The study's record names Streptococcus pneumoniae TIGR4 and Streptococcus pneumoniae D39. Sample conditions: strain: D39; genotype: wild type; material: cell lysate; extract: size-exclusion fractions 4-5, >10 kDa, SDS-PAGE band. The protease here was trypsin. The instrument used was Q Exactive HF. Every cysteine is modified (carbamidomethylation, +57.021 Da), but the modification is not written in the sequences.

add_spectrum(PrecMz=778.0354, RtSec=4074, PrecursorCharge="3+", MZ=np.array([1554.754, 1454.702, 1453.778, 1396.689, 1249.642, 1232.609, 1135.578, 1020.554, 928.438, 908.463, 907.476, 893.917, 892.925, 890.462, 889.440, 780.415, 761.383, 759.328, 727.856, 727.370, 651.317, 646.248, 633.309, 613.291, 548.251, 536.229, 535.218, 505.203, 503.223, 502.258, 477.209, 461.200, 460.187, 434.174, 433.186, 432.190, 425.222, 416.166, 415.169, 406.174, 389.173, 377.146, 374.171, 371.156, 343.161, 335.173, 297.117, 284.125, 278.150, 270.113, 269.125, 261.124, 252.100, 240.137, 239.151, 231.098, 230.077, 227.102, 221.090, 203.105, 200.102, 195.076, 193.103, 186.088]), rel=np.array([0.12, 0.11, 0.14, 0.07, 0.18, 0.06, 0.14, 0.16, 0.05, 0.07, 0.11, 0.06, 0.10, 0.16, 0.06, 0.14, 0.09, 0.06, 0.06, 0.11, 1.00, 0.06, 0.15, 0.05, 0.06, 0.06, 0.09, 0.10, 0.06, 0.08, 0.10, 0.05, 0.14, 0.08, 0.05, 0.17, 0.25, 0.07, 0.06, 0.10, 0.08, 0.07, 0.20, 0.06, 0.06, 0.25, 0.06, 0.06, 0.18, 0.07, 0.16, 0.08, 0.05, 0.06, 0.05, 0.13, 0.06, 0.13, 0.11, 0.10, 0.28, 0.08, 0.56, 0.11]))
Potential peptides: {"AAGYNATETGFNDLQKPEFMK": 0.99}
Modified residues: none; Molecular formula: C103H154N26O34S; Precursor mass error: +0.1 ppm; Cleavages seen: 13 of 20; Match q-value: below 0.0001; Protein: NADH oxidase (nox, A0A0H2UQZ4); Species: Streptococcus pneumoniae; Residues the ladder does not order: A1-G3, Y4-N5, T7-E8, Q15-K16, P17-E18, M20-K21
Marked peaks:
mz,ion
186.09,internal-NA
200.10,b3
221.09,internal-GY
227.10,internal-PE
230.08,internal-ND
231.10,internal-TE
261.12,y2-NH3
269.13,y4-NH3(2+)
278.15,y2
343.16,internal-NDL
374.17,internal-PEF
377.15,internal-FND
406.17,internal-AGYN
425.22,y3
460.19,b5-NH3
477.21,b5
502.26,y8-NH3(2+)
548.25,b6
633.31,y5-H2O
651.32,y5
727.37,y12(2+)
892.93,y15(2+)
907.48,y7
928.44,y16(2+)
1020.55,y8
1135.58,y9
1232.61,y10-NH3
1249.64,y10
1396.69,y11
1554.75,y13